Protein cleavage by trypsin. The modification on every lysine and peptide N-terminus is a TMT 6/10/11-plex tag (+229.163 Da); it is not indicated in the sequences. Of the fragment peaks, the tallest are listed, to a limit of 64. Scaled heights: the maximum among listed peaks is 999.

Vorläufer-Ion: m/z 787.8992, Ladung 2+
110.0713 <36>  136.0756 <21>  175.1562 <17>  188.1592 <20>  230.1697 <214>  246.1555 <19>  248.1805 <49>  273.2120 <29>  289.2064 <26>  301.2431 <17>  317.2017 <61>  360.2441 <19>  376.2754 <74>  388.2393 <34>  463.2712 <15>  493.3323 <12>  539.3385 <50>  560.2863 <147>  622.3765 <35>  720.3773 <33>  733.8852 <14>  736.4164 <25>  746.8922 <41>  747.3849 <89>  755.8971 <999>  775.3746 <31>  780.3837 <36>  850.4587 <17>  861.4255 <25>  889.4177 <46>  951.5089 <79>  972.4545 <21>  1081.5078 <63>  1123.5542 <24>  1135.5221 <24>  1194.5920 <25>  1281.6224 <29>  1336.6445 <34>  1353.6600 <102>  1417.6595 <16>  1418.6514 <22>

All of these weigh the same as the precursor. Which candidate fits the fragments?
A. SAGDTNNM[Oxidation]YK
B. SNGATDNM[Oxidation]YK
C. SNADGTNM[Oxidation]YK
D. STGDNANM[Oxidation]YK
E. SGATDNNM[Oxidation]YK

A

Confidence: almost certain, 99%
Peak labels:
136.0756	imm. Y
230.1697	whole tag
289.2064	a(1)
317.2017	b(1)
360.2441	a(2)
376.2754	y(1)
388.2393	b(2)
539.3385	y(2)
560.2863	b(4)
622.3765	y(3)-CH4SO
736.4164	y(4)-CH4SO
747.3849	a(6)
755.8971	precursor-CH4SO^2
775.3746	b(6)
850.4587	y(5)-CH4SO
861.4255	a(7)
889.4177	b(7)
951.5089	y(6)-CH4SO
972.4545	b(8)-CH4SO
1123.5542	y(8)-CH4SO
1135.5221	b(9)-CH4SO
1194.5920	y(9)-CH4SO